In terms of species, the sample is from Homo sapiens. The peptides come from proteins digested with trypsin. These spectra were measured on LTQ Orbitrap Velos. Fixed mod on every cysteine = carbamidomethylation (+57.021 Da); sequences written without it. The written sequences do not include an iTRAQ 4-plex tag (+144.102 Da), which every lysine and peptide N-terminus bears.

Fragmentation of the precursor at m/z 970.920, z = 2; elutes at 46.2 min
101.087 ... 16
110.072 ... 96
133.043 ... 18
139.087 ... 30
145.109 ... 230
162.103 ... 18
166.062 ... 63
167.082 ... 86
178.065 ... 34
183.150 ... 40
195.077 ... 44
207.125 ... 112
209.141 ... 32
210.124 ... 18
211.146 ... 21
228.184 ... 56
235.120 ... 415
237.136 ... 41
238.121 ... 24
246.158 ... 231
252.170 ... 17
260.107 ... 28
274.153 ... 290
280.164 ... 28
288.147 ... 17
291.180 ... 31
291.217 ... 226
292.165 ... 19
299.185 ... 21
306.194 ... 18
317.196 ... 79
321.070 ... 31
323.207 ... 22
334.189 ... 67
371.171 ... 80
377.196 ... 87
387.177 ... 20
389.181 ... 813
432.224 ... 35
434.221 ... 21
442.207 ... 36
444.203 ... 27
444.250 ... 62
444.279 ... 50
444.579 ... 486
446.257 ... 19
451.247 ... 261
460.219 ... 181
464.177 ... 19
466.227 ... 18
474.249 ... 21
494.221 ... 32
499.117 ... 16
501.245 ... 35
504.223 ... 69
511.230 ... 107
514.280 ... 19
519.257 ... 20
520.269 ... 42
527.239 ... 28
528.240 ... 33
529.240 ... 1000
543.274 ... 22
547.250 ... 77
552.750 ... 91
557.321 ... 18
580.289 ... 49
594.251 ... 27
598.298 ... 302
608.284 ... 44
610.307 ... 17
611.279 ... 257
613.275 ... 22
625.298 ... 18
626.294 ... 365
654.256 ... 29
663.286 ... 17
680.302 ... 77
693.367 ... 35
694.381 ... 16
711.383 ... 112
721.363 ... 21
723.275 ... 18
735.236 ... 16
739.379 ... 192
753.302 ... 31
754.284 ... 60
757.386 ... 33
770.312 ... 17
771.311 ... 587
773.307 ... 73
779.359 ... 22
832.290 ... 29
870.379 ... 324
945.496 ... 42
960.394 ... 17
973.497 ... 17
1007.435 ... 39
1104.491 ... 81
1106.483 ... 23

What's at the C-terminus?
Lysine [K].

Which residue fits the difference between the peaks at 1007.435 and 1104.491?
It works out to 97.056, which fits proline (P) (residue mass 97.053).

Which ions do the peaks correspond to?
291.217 → y1
451.247 → y2
611.279 → y3
771.311 → y4
870.379 → y5
1007.435 → y6
504.223 → y6++
1104.491 → y7
552.750 → y7++
274.153 → b1
389.181 → b2
460.219 → b3
434.221 → y2-NH3
594.251 → y3-NH3
753.302 → y4-H2O
754.284 → y4-NH3
371.171 → b2-H2O
442.207 → b3-H2O
529.240 → b4-H3PO4
626.294 → b5-H3PO4
739.379 → b6-H3PO4
973.497 → b8-H3PO4
246.158 → a1
432.224 → a3
183.150 → int(PL-CO)
207.125 → int(PH-CO)
209.141 → int(HV-CO)
211.146 → int(PL)
235.120 → int(PH)
237.136 → int(HV)
260.107 → int(VC)
321.070 → int(CC)
334.189 → int(PHV)
494.221 → int(PHVC)
654.256 → int(PHVCC)
110.072 → imm(H)
133.043 → imm(C(cam))
145.109 → whole tag

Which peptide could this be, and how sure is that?
#1 EDAS(+79.97)PLPHVCCCK, probability 99%

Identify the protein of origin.
tRNA-splicing endonuclease subunit Sen2 (TSEN2, Q8NCE0), residues 212 to 224.

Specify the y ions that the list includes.
y1, y2, y3, y4, y5, y6 and y7.